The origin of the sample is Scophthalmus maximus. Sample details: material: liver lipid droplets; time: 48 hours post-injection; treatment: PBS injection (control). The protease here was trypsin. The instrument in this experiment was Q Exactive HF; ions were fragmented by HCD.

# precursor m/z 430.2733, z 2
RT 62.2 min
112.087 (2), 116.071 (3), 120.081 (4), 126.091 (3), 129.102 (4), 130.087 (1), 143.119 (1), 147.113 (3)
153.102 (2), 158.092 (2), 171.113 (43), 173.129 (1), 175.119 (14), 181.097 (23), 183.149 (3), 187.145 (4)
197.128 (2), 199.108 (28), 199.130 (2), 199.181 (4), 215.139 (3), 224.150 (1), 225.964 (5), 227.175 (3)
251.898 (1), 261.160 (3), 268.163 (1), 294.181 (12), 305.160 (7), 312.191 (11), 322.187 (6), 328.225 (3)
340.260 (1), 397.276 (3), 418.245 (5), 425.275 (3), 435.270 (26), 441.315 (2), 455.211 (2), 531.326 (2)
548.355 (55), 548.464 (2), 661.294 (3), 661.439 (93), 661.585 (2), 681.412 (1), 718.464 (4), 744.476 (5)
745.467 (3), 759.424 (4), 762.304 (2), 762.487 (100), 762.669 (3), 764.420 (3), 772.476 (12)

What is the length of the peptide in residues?
It has 7 residues.

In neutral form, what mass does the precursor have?
Applying (m/z − 1.00728) × 2 yields 858.532 Da.

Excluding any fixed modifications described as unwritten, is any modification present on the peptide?
No, none.

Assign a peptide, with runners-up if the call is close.
  PTLIIFR | highly likely, 95%

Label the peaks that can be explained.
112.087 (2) imm R-NH3, 116.071 (3) n/a, 120.081 (4) imm F, 126.091 (3) n/a, 129.102 (4) n/a, 130.087 (1) n/a, 143.119 (1) n/a, 147.113 (3) n/a
153.102 (2) n/a, 158.092 (2) y1-NH3, 171.113 (43) a2, 173.129 (1) n/a, 175.119 (14) y1, 181.097 (23) b2-H2O, 183.149 (3) n/a, 187.145 (4) internal-TL-CO
197.128 (2) internal-TL-H2O, 199.108 (28) b2, 199.130 (2) n/a, 199.181 (4) internal-LI-CO, 215.139 (3) internal-TL, 224.150 (1) n/a, 225.964 (5) n/a, 227.175 (3) internal-LI
251.898 (1) n/a, 261.160 (3) internal-IF, 268.163 (1) n/a, 294.181 (12) b3-H2O, 305.160 (7) y2-NH3, 312.191 (11) b3, 322.187 (6) y2, 328.225 (3) internal-TLI
340.260 (1) internal-LII, 397.276 (3) n/a, 418.245 (5) y3-NH3, 425.275 (3) b4, 435.270 (26) y3, 441.315 (2) n/a, 455.211 (2) n/a, 531.326 (2) y4-NH3
548.355 (55) y4, 548.464 (2) n/a, 661.294 (3) n/a, 661.439 (93) y5, 661.585 (2) n/a, 681.412 (1) n/a, 718.464 (4) n/a, 744.476 (5) y6-H2O
745.467 (3) y6-NH3, 759.424 (4) n/a, 762.304 (2) n/a, 762.487 (100) y6, 762.669 (3) n/a, 764.420 (3) n/a, 772.476 (12) n/a

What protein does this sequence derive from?
Thioredoxin domain-containing protein 5 (SMAX5B_001991, A0A2U9CW52), residues 413 to 419; it is shared, with other genes numbering 2.

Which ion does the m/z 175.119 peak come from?
m/z 175.119 is y1: the last residue (R), charge 1+.

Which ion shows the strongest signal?
The peak at m/z 762.487 comes from y6, that is, the last 6 residues (TLIIFR), charge 1+.

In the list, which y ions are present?
y1, y2, y3, y4, y5 and y6.